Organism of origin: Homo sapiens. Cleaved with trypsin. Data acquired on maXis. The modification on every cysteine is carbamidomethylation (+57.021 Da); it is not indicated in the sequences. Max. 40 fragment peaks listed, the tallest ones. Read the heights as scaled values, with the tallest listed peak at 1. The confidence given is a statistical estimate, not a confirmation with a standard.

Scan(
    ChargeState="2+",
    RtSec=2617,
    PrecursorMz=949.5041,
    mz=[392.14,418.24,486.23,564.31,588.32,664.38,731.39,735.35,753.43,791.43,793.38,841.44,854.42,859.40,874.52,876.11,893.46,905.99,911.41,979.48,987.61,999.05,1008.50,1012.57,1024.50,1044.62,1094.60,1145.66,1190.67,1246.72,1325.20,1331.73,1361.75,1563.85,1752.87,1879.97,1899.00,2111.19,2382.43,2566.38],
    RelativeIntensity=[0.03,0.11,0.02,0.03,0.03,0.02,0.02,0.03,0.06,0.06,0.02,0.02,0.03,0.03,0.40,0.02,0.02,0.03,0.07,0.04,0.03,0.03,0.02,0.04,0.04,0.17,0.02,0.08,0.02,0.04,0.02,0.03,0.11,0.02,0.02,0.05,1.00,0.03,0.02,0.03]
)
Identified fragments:
- 418.24: y4
- 664.38: y6
- 874.52: y8
- 987.61: y9
- 1044.62: y10
- 1145.66: y11
- 1246.72: y12
- 1361.75: y13
- 911.41: b8
- 1024.50: b9
- 735.35: b6-H2O
- 392.14: internal FED
Candidate: FIFEDTTGLPLFVGSVR
Est. probability: 0.99
Also possible: -
PTMs: none; Calculated monoisotopic mass: 1896.9985 Da; Error: -2.6 ppm; Matched intensity: 39%; Bonds covered: 8 of 16; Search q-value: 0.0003; Taxon: Homo sapiens; Precursor neutral mass: 1896.994 Da; Order not shown by the fragments: F1-E4, P10-L11, F12-V13, G14-R17